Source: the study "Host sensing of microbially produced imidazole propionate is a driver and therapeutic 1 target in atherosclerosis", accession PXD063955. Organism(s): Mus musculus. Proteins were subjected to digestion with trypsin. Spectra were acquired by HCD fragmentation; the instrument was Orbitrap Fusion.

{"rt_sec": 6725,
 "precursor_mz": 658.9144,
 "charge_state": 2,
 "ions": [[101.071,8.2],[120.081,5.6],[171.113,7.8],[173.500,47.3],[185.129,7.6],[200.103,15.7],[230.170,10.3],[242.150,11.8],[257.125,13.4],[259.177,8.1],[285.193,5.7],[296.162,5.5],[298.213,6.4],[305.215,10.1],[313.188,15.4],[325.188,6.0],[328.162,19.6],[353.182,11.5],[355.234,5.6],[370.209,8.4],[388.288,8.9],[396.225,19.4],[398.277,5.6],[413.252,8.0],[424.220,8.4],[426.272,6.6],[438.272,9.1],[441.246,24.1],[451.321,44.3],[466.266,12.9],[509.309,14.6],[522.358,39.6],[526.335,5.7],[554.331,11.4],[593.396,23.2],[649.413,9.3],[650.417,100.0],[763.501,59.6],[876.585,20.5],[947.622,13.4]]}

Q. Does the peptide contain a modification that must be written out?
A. Reportable modification: yes; a TMTpro tag on K11.

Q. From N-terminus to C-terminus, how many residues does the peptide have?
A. Length: 11 residues.

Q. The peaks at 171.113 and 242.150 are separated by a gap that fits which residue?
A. The gap comes to 71.037. The residue that fits is alanine (A), residue mass 71.037.

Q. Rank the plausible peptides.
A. LGAQALLGAAK[TMTpro], very strong

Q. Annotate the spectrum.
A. 451.321 y1 +K[TMTpro]; 522.358 y2 +A; 593.396 y3 +A; 650.417 y4 +G; 763.501 y5 +L; 876.585 y6 +L; 947.622 y7 +A; 171.113 b2 +LG; 242.150 b3 +A; 370.209 b4 +Q; 441.246 b5 +A; 554.331 b6 +L; 353.182 b4-NH3; 424.220 b5-NH3; 413.252 a5; 526.335 a6; 185.129 int(AL); 200.103 int(AQ); 257.125 int(GAQ); 298.213 int(ALL); 313.188 int(QAL); 328.162 int(GAQA); 355.234 int(ALLG); 426.272 int(QALL); 101.071 imm Q; 305.215 cleaved tag

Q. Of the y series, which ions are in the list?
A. y1, y2, y3, y4, y5, y6 and y7.